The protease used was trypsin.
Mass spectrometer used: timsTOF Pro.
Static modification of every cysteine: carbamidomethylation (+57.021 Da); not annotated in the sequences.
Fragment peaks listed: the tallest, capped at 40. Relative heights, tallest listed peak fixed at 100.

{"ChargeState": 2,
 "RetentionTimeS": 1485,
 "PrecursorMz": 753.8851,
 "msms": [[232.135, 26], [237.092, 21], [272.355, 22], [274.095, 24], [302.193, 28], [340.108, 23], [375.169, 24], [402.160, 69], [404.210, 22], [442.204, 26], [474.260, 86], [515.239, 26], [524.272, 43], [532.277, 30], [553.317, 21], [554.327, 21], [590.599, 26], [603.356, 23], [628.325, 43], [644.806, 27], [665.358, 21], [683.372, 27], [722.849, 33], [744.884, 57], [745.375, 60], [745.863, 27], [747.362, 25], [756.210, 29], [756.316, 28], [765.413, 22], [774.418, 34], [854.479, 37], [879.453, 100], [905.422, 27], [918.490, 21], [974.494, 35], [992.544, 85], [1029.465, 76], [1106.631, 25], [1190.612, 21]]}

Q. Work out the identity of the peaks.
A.
- y_2 +GR, 232.135
- y_4 +LE, 474.260
- y_6 +YK, 765.413
- y_7 +N, 879.453
- y_8 +L, 992.544
- y_9^2+ +L, 553.317
- b_4, 402.160
- b_5 +L, 515.239
- b_6 +L, 628.325
- b_8 +NY, 905.422
- p-H2O^2+, 744.884
- p-NH3^2+, 745.375

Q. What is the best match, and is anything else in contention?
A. GSQELLNYKLEGR
Match confidence: fairly confident

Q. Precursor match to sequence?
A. Since the calculated m/z is 753.8992, the error works out to -18.7 ppm.

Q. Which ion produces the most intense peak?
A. The identity of the m/z 879.453 peak is y_7: the last 7 residues (NYKLEGR), charge 1+.

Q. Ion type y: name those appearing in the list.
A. y2, y4, y6, y7, y8 and y9.

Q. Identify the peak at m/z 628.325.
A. m/z 628.325 is identified as b_6, representing the first 6 residues (GSQELL), charge 1+.